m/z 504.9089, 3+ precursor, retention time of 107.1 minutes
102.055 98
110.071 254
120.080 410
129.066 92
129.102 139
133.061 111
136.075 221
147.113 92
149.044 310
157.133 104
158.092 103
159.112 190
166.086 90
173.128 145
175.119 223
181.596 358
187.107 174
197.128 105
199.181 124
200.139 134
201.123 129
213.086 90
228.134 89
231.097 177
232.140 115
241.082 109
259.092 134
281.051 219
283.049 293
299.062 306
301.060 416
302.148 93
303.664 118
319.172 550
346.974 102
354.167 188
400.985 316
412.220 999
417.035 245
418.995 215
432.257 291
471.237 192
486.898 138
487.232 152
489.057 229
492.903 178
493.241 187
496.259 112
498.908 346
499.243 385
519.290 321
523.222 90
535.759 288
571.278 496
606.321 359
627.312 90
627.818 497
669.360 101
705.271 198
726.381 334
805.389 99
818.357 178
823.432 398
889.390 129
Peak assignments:
ion	m/z
a1	102.055
y1-17	158.092
y1	175.119
a2	231.097
y2	232.140
b2-18	241.082
b2	259.092
y3-17	302.148
y6^2	303.664
y3	319.172
b3-18	354.167
y4	432.257
y9^2	471.237
precursor-18^3	498.908
precursor-18^3 13C	499.243
y5	519.290
y10^2	535.759
y11^2	571.278
y6	606.321
y12^2	627.818
b6-18	705.271
b7-18	818.357
b8-18	889.390
ID: EELAEELASSLSGR and a sodium ion in place of a proton (+21.982 Da), position not fixed by the fragments
Conf.: highly likely
Other candidates: none found
Species: Homo sapiens
Measured neutral mass: 1511.705 Da

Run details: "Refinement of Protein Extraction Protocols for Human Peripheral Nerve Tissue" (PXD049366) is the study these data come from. The sample material stems from Homo sapiens. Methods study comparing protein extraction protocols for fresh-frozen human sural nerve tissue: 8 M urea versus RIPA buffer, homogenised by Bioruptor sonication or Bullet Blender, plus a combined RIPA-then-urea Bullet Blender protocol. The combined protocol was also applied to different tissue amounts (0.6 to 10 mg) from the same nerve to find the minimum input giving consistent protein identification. Sample conditions: material: sural nerve tissue, fresh frozen; extract: RIPA buffer then 8 M urea, Bullet Blender; dose: 10000 µg tissue. The proteins had been digested by trypsin. Instrument = Orbitrap Eclipse; fragmentation = HCD.